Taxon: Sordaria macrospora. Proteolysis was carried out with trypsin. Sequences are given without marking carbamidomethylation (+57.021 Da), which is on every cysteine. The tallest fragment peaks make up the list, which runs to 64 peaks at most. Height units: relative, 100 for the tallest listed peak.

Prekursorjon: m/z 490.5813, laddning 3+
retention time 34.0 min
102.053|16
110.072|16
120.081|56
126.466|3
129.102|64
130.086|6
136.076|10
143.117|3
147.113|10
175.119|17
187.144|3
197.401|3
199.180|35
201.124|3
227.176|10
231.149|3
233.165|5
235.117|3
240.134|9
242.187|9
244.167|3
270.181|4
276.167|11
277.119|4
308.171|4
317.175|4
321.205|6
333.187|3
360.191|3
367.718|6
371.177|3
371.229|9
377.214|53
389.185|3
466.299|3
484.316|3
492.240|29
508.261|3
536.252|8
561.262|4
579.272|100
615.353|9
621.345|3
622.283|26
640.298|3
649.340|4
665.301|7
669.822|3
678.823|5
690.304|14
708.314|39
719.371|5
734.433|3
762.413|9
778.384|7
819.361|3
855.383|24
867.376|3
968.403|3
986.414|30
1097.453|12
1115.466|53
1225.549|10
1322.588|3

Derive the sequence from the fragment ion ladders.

With m/z 490.5813 and charge 3+, the precursor has a neutral mass of 1468.722 Da.

Take water plus a proton (19.018) as the start and read the y series from the C-terminus:
y1 175.119: +156.101 = R
y2 276.167: +101.048 = T
y3 377.214: +101.047 = T
y4 492.240: +115.026 = D
y5 579.272: +87.032 = S
y6 708.314: +129.042 = E
y7 855.383: +147.069 = F
y8 986.414: +131.031 = M
y9 1115.466: +129.052 = E
From the final y ion to the whole peptide (MH+): 354.26 = a gap (residues unknown)

Start at 1.007 (a proton) and follow the b series from the N-terminus:
b2 227.176: +226.169 = tentatively L/I + L/I
b4 484.316: +257.140 = possibly E + K, or R + T
b5 615.353: +131.037 = M
b6 762.413: +147.060 = F

Joining the ladders at b 227.176 and y 1115.466: 128.09 = K

Sequence with mass gaps: (226.169 Da)KEMFESDTTR.

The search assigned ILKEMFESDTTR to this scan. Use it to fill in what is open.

The gap of 226.169 is IL, calculated 226.168.
The peptide's calculated mass is 1468.723 Da.

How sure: near certain
Ion assignments: 579.272 y5+, 120.081 F immonium, 377.214 y3+, 1115.466 y9+, 708.314 y6+, 199.180 a2+, 986.414 y8+, 492.240 y4+, 622.283 y10++, 855.383 y7+, 175.119 y1+, 102.053 E immonium, 690.304 y6-H2O+, 1097.453 y9-H2O+, 276.167 y2+, 227.176 b2+, 1225.549 y10-H2O+, 762.413 b6+, 615.353 b5+, 371.229 internal LKE, 242.187 internal LK, 536.252 internal KEMF, 678.823 y11++, 277.119 internal FE, 561.262 y5-H2O+, 484.316 b4+, 669.822 y11-H2O++, 371.177 internal KEM-H2O, 360.191 y3-NH3+, 466.299 b4-H2O+, 389.185 internal KEM